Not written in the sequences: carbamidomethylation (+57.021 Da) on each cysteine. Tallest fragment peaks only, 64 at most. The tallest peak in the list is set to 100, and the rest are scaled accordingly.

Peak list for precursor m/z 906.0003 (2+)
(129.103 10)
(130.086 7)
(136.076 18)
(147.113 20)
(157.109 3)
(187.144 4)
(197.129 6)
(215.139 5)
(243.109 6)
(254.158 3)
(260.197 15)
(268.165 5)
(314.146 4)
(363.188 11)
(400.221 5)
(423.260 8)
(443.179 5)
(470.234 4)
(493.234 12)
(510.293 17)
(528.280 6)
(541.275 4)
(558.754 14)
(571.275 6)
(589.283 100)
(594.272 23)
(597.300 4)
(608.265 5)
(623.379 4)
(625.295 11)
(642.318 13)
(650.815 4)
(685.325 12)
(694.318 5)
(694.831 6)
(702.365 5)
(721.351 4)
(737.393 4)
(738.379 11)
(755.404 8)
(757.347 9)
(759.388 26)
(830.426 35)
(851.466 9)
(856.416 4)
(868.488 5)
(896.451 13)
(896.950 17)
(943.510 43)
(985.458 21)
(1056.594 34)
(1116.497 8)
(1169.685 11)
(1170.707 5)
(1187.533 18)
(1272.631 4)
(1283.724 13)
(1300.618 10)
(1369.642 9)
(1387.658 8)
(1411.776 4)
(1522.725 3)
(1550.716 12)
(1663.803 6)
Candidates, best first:
- LTANQNLIIAGIPESEK | near certain
Modified residues: none | Elemental formula: C79H135N21O27 | Monoisotopic mass: 1809.9836 Da | Error: +1.3 ppm | Backbone bonds with an ion: 12 of 16 | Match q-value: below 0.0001 | Source protein: Sulfite reductase [NADPH] hemoprotein beta-component (cysI, Q7N8L5) | Residues: 392-408 | Precursor neutral mass: 1809.986 Da
Ion assignments:
147.113 → y1
363.188 → y3
589.283 → y5
702.365 → y6
759.388 → y7
830.426 → y8
943.510 → y9
1056.594 → y10
1169.685 → y11
1283.724 → y12
1411.776 → y13
215.139 → b2
400.221 → b4
528.280 → b5
642.318 → b6
755.404 → b7
868.488 → b8
129.103 → y1-H2O
130.086 → y1-NH3
571.275 → y5-H2O
197.129 → b2-H2O
268.165 → b3-H2O
625.295 → b6-NH3
737.393 → b7-H2O
738.379 → b7-NH3
851.466 → b8-NH3
187.144 → a2
243.109 → int NQ
314.146 → int ANQ
443.179 → int PESE
470.234 → int NQNL
1170.707 → y11 13C
Further peaks fit a co-eluting peptide: RPVSSDDVEMAISYIK, 2+, precursor 905.46. Ions: b2 254.158, y2 260.197, y3 423.260, y4 510.293, y5 623.379, b7 757.347, b8 856.416, b9 985.458, b10 1116.497, b11 1187.533, b12 1300.618, b13 1387.658, b14 1550.716, b15 1663.803

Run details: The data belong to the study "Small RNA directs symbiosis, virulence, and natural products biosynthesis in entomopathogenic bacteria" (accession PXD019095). Sample from Photorhabdus laumondii. Protein cleavage by trypsin. Analysis was carried out on Q Exactive.